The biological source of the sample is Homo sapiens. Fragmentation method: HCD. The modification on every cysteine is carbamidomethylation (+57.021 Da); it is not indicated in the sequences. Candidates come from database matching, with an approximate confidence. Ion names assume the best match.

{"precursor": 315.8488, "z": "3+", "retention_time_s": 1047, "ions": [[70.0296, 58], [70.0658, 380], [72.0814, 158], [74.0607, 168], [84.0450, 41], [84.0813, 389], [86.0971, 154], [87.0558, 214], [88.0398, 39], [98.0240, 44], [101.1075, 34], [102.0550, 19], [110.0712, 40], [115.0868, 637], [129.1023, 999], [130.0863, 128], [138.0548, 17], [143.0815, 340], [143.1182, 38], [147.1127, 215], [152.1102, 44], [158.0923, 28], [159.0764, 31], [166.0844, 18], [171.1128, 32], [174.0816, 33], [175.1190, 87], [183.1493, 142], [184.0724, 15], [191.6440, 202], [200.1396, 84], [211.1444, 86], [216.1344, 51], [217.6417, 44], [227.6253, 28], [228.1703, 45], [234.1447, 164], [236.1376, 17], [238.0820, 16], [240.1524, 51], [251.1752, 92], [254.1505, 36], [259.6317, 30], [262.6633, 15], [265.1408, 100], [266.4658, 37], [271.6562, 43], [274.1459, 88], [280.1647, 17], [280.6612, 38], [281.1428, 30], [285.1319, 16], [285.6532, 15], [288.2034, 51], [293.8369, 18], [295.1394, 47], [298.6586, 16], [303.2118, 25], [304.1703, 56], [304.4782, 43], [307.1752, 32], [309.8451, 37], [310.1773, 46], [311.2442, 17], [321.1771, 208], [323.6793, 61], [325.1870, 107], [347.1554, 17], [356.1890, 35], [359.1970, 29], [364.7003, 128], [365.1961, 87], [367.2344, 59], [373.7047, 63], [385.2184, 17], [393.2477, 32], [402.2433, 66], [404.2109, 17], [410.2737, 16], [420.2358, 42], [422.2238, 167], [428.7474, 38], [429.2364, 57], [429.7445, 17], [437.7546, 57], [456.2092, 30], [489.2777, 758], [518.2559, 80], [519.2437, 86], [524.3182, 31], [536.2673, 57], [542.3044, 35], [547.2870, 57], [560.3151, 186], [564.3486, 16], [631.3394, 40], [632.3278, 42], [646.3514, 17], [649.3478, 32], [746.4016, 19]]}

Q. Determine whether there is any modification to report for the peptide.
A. The answer is no.

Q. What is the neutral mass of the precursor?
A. Taking the proton mass 1.00728 off the m/z and then multiplying by 3 gives 944.525 Da.

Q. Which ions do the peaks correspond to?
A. y(1) +K = 147.11; y(1)++ = 74.06; y(2) +S = 234.14; y(3) +S = 321.18; y(4) +T = 422.22; y(5) +N = 536.27; y(6) +L = 649.35; y(7) +P = 746.40; y(7)++ = 373.70; y(8)++ +K = 437.75; b(2) +AK = 200.14; b(4) +PL = 410.27; b(5) +N = 524.32; b(5)++ = 262.66; y(1)-H2O = 129.10; y(1)-NH3 = 130.09; y(2)-H2O = 216.13; y(4)-H2O = 404.21; y(5)-H2O = 518.26; y(5)-NH3 = 519.24; y(5)-H2O++ = 259.63; y(6)-H2O = 631.34; y(6)-NH3 = 632.33; y(7)-H2O++ = 364.70; y(7)-NH3++ = 365.20; y(8)-H2O++ = 428.75; y(8)-NH3++ = 429.24; b(3)-NH3 = 280.16; b(4)-NH3 = 393.25; b(5)-NH3++ = 254.15; precursor-H2O+++ = 309.85; precursor-NH3+++ = 310.18; internal-PLN = 325.19; imm P = 70.07; imm K-NH3 = 84.08; imm L/I = 86.10; imm N = 87.06; imm K = 101.11

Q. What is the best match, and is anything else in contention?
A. AKPLNTSSK
Confidence: fairly high